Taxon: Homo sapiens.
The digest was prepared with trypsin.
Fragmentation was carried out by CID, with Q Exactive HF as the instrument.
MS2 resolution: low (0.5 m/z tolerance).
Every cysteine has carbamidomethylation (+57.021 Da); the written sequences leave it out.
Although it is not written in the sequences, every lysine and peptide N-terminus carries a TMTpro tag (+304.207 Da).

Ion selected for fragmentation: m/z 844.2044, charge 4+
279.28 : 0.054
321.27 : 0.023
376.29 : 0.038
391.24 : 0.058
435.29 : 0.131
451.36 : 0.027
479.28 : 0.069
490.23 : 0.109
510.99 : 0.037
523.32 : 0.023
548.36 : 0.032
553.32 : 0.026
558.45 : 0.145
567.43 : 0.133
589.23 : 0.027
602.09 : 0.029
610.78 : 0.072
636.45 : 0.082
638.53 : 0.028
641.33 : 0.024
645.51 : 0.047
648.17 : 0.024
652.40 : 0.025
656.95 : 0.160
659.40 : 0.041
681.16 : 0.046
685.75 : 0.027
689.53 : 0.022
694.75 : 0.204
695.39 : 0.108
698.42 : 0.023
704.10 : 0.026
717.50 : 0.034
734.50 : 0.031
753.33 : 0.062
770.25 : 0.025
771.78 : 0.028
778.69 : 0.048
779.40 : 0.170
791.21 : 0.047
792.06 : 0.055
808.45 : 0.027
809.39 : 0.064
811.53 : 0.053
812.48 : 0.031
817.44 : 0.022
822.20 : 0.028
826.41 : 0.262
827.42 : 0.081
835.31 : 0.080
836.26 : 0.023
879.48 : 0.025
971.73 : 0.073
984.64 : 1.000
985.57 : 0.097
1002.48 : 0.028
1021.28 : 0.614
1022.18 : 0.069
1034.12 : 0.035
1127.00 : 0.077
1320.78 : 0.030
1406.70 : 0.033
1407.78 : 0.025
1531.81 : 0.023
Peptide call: APSEEDSLSSVPISPYKDEPWK
Posterior probability: 90%
Mass error: -0.8 ppm
Backbone bonds with an ion: 9 of 21
Protein match: Small ribosomal subunit protein mS40 (MRPS18B, Q9Y676)
Residues: 36-57
Protein's organism: Homo sapiens
Measured neutral mass: 3372.788 Da
Residues the ladder does not order: P2-E4, E5-L8, P12-I13, S14-K17, D18-E19, P20-W21
Marked peaks: {"b1": 376.29, "y1": 451.36, "y5(2+)": 490.23, "b8(2+)": 567.43, "y11(3+)": 656.95, "b4": 689.53, "b11-H2O(2+)": 694.75, "b11(2+)": 704.10, "y3-NH3": 717.50, "y3": 734.50, "y9(2+)": 879.48, "y11(2+)": 984.64, "b7-H2O": 1002.48, "y12(2+)": 1034.12, "b19(2+)": 1320.78, "b11": 1406.70}